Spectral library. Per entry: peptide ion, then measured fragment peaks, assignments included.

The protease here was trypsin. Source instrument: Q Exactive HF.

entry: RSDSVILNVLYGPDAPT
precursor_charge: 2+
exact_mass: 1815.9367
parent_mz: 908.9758
m_z: [127.087, 129.102, 136.075, 141.102, 147.112, 159.092, 169.096, 173.129, 175.119, 187.107, 197.128, 201.123, 209.092, 210.025, 211.017, 212.103, 213.087, 217.118, 226.118, 227.176, 243.146, 244.165, 270.108, 283.139, 284.123, 326.171, 341.145, 345.212, 359.167, 433.168, 443.233, 476.210, 492.775, 500.235, 504.208, 526.249, 539.247, 545.263, 557.255, 658.344, 688.349, 711.377, 771.429, 778.401, 794.360, 880.553, 885.476, 956.546, 984.547, 986.517, 1069.632, 1097.621, 1126.555, 1216.642, 1232.693, 1260.699, 1261.682, 1289.717, 1290.671, 1317.716, 1529.792, 1573.843, 1574.881, 1600.820]
rel: [5, 30, 33, 4, 8, 5, 8, 5, 14, 5, 4, 4, 18, 5, 18, 7, 16, 100, 18, 4, 5, 15, 21, 5, 16, 4, 29, 4, 7, 5, 4, 5, 21, 7, 7, 5, 4, 9, 19, 16, 5, 5, 17, 5, 5, 6, 27, 16, 33, 4, 9, 44, 4, 4, 26, 40, 22, 5, 5, 34, 41, 24, 6, 30]
ann: [null, null, "immonium Y", "int AP-CO", null, null, "int AP", null, null, "int SV", null, null, null, null, null, null, "int PD", "y2", null, "int IL", null, null, "int GPD", null, "int PDA", null, "int GPDA", null, "b3", "int YGPD", null, null, "b9++", "y5", null, null, "y6-H2O", "b5", "y6", "b6", null, null, "b7", null, null, null, "b8", "a9", "b9", null, "a10", "b10", null, null, "a11", "b11", null, "a12", null, "b12", "b14", null, null, "b15"]
Estimated confidence: confident, 99%

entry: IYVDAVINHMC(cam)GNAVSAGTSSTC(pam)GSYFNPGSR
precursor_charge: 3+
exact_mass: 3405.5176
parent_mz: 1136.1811
m_z: [249.159, 262.151, 277.154, 286.139, 299.135, 319.172, 376.222, 378.166, 399.192, 416.224, 449.202, 491.251, 513.242, 530.267, 548.272, 562.286, 661.357, 677.335, 723.320, 744.342, 744.838, 779.859, 785.278, 840.398, 884.340, 898.364, 927.429, 984.450, 997.420, 1025.548, 1068.473, 1112.459, 1156.580, 1158.498, 1183.506, 1184.495, 1212.526, 1259.546, 1282.563, 1310.572, 1311.578, 1316.609, 1346.579, 1373.607, 1374.617, 1433.606, 1487.674, 1488.669, 1534.661, 1558.705, 1573.671, 1591.673, 1640.761, 1657.781, 1662.710, 1726.793, 1727.767, 1731.745, 1744.823, 1749.748, 1797.852, 1798.821, 1815.843, 1873.882]
rel: [29, 4, 30, 7, 4, 6, 5, 7, 8, 100, 7, 6, 4, 40, 6, 11, 10, 34, 8, 7, 7, 23, 5, 26, 4, 8, 16, 54, 10, 8, 5, 4, 9, 46, 9, 6, 4, 29, 10, 5, 5, 11, 29, 6, 7, 29, 10, 10, 13, 19, 6, 31, 5, 30, 12, 5, 4, 8, 6, 34, 5, 6, 7, 4]
ann: ["a2", "y2", "b2", "int VDA", null, "y3", "b3", "int YVD", null, "y4", "int YVDA", "b4", "y5-NH3", "y5", null, "b5", "b6", "y6", null, "b13++", "b13++ isotope", "b14++", null, "y7", null, null, "y8", "y9", null, "b9", null, null, "b10", "y10", null, null, null, "y11", null, null, null, "b11", "y12", null, null, "y13", "b13", "b13 isotope", "y14", "b14", "y15-H2O", "y15", "b15-NH3", "b15", "y16", "b16-H2O", null, "y17-H2O", "b16", "y17", "b17-H2O", "b17-NH3", "b17", null]
Estimated confidence: fairly confident, 90%

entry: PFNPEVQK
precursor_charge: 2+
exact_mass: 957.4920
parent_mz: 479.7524
m_z: [70.066, 72.081, 74.060, 84.045, 84.081, 86.097, 87.056, 88.039, 101.071, 102.055, 104.053, 110.071, 115.086, 120.081, 129.102, 130.086, 136.076, 143.118, 147.112, 167.081, 173.129, 175.118, 183.112, 185.164, 186.124, 187.144, 197.127, 201.123, 203.121, 209.092, 210.025, 212.102, 212.201, 213.159, 215.102, 215.139, 217.133, 223.108, 226.155, 227.102, 229.118, 240.134, 244.165, 245.128, 246.180, 248.161, 258.142, 265.117, 275.171, 285.134, 326.170, 341.146, 343.236, 359.169, 374.239, 387.151, 405.743, 417.253, 454.225, 585.258, 600.332, 714.372, 729.380, 861.439]
rel: [100, 74, 8, 13, 29, 87, 7, 7, 7, 15, 7, 19, 3, 21, 42, 13, 24, 3, 25, 2, 9, 22, 5, 8, 3, 7, 5, 24, 3, 5, 10, 5, 4, 3, 4, 4, 43, 2, 3, 7, 10, 3, 18, 17, 6, 5, 8, 3, 5, 6, 6, 5, 3, 9, 7, 3, 7, 8, 5, 3, 17, 10, 5, 5]
ann: ["immonium P", "immonium V", null, "immonium E-H2O", "immonium K-NH3", null, "immonium N", null, "immonium Q", "immonium E", null, null, null, "immonium F", "y1-H2O", "y1-NH3", null, null, "y1", null, null, null, null, null, null, null, null, "int EV-CO", null, "int PE-H2O", null, "int NP", null, null, null, null, "a2", null, null, "int PE", "int EV", null, null, "b2", null, null, "y2-NH3", null, "y2", null, "int PEV", "int NPE", null, "b3", "y3", null, null, null, "int PEVQ", "b5", "y5", "y6", null, "y7"]
Estimated confidence: confident, 99%

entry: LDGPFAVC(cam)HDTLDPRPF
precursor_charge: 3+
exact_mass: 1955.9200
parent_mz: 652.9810
m_z: [136.075, 141.065, 147.112, 155.081, 157.133, 159.076, 175.118, 177.112, 183.113, 185.165, 187.071, 200.139, 201.123, 211.236, 215.139, 217.134, 229.118, 237.134, 243.132, 245.128, 249.160, 252.097, 254.161, 261.157, 263.138, 277.154, 286.139, 298.095, 302.149, 345.194, 357.174, 369.223, 375.197, 399.166, 413.122, 439.234, 470.203, 488.208, 516.292, 558.265, 559.317, 582.249, 583.242, 618.317, 688.355, 689.359, 724.273, 742.280, 835.423, 841.348, 845.444, 846.465, 865.427, 912.385, 960.474, 1059.447, 1062.545, 1097.520, 1156.499, 1197.613, 1213.532, 1257.557, 1310.541, 1328.552]
rel: [7, 1, 3, 5, 2, 3, 2, 2, 6, 2, 1, 2, 9, 2, 6, 6, 9, 2, 4, 3, 3, 2, 12, 2, 5, 2, 2, 2, 2, 1, 4, 2, 3, 1, 1, 1, 1, 1, 100, 1, 2, 6, 1, 2, 2, 3, 1, 7, 4, 4, 2, 2, 2, 6, 3, 5, 2, 3, 2, 1, 8, 2, 1, 4]
ann: [null, null, null, "int GP", null, null, null, null, null, null, null, null, "a2", null, "int TL", null, "b2", null, null, "y2-H2O", null, null, "int PR", null, "y2", null, "b3", "int C(cam)H", "int GPF", null, null, null, null, null, "int C(cam)HD", null, null, null, "y4", null, null, null, null, null, null, null, null, null, null, null, "y7", null, null, null, "y8", null, null, "y9", null, null, "b11", "y10", null, null]
Estimated confidence: confident, 99%

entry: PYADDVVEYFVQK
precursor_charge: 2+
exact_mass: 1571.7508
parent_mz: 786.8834
m_z: [110.071, 120.081, 129.102, 130.086, 136.076, 143.118, 147.112, 159.092, 169.133, 170.059, 171.113, 172.116, 173.092, 175.119, 183.111, 183.149, 185.164, 187.144, 199.180, 201.123, 210.026, 211.144, 213.159, 215.139, 217.136, 227.176, 228.133, 229.119, 233.128, 240.135, 243.134, 247.142, 249.160, 258.144, 261.124, 275.171, 300.154, 332.162, 374.238, 429.203, 439.253, 447.185, 528.282, 562.209, 570.327, 587.305, 755.406, 756.405, 854.472, 856.479, 889.388, 911.515, 912.504, 1024.583, 1025.599, 1026.587, 1030.537, 1138.559, 1157.629, 1243.646, 1244.651, 1312.629, 1328.680, 1357.750]
rel: [27, 97, 48, 11, 100, 9, 31, 23, 25, 8, 8, 8, 8, 35, 8, 12, 11, 55, 23, 10, 22, 7, 9, 49, 42, 9, 11, 8, 82, 10, 22, 7, 14, 20, 38, 7, 10, 11, 12, 10, 7, 8, 11, 9, 13, 8, 13, 26, 10, 9, 8, 43, 77, 7, 19, 28, 21, 8, 11, 9, 27, 9, 11, 9]
ann: [null, "immonium F", "y1-H2O", "y1-NH3", "immonium Y", null, "y1", null, null, null, null, null, null, null, null, null, null, null, null, null, null, null, null, null, null, null, null, null, "a2", null, null, null, null, "y2-NH3", "b2", "y2", null, "b3", "y3", null, null, "b4", null, "b5", null, null, null, null, null, null, "b8", null, null, null, null, null, null, null, null, null, null, "y11", null, null]
Estimated confidence: confident, 99%

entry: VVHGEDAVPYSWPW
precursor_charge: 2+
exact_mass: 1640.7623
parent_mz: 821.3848
m_z: [120.081, 129.102, 130.065, 130.086, 136.076, 147.113, 159.092, 171.077, 171.113, 173.128, 175.119, 185.165, 188.071, 200.103, 201.123, 205.097, 210.025, 215.138, 228.134, 229.118, 242.150, 243.134, 261.124, 270.180, 300.156, 302.150, 303.064, 330.144, 336.202, 340.160, 348.155, 439.159, 478.267, 486.294, 488.228, 506.241, 510.190, 516.224, 522.265, 534.232, 581.270, 591.267, 609.262, 637.293, 680.340, 708.331, 779.403, 780.394, 789.386, 807.399, 944.994, 1067.513, 1075.562, 1136.531, 1154.561, 1155.564, 1229.627, 1301.657, 1312.612, 1322.592, 1323.621, 1340.613, 1341.636, 1380.606]
rel: [10, 6, 5, 2, 10, 4, 20, 1, 2, 2, 4, 2, 2, 5, 2, 10, 2, 1, 2, 2, 1, 2, 2, 1, 2, 100, 4, 5, 7, 1, 5, 2, 2, 2, 4, 3, 2, 2, 4, 2, 2, 1, 8, 6, 2, 29, 9, 1, 4, 49, 2, 2, 2, 4, 1, 1, 2, 2, 2, 1, 1, 4, 1, 1]
ann: [null, null, null, null, "immonium Y", null, "immonium W", null, "int AV", null, null, null, null, null, null, "y1", null, null, null, null, null, null, "int PY", null, null, "y2", null, "int PYS-H2O", "b3", null, "int PYS", "int HGED", null, null, "y3", null, null, null, "b5", "int PYSW", null, null, null, "b6", "a7", "b7", "a8", null, "b8-H2O", "b8", null, "b10", null, "b11-H2O", null, null, null, null, null, null, null, "b12", null, null]
Estimated confidence: confident, 99%